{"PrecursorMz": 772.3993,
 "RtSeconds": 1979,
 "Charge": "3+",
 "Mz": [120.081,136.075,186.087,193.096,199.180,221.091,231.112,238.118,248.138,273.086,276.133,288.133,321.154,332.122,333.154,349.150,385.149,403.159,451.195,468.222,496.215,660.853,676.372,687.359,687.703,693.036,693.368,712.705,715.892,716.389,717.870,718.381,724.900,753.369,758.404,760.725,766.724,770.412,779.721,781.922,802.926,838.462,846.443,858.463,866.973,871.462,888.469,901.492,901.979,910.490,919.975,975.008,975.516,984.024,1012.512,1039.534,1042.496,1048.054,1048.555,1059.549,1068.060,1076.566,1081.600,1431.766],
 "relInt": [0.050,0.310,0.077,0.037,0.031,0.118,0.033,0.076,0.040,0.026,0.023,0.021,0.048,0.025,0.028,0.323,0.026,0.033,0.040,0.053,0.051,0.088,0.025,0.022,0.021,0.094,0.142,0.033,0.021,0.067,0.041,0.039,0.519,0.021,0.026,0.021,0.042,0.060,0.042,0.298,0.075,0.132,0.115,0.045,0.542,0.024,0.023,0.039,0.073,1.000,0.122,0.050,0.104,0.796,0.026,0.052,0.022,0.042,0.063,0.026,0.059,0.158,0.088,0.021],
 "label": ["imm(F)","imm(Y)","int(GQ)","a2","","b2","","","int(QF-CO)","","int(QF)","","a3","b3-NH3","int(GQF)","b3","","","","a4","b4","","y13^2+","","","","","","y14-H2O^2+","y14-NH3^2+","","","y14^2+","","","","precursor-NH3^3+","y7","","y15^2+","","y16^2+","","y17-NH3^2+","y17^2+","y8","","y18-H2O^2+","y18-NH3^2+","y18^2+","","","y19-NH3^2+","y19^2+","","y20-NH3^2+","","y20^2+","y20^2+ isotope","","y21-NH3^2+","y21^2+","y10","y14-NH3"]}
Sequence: YGQFSGLNPGGRPITPPRN(+0.98)SAK
Probability: 99%
Chemical formula: C102H159N31O31; Precursor error: -2.5 ppm; Bond coverage: 12 of 21; Protein: Serine/threonine-protein phosphatase PP1-alpha catalytic subunit (PPP1CA, P62136); Neutral mass: 2314.176 Da

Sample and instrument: The sample under study is from Homo sapiens. Proteolysis: trypsin. Fragmentation = HCD.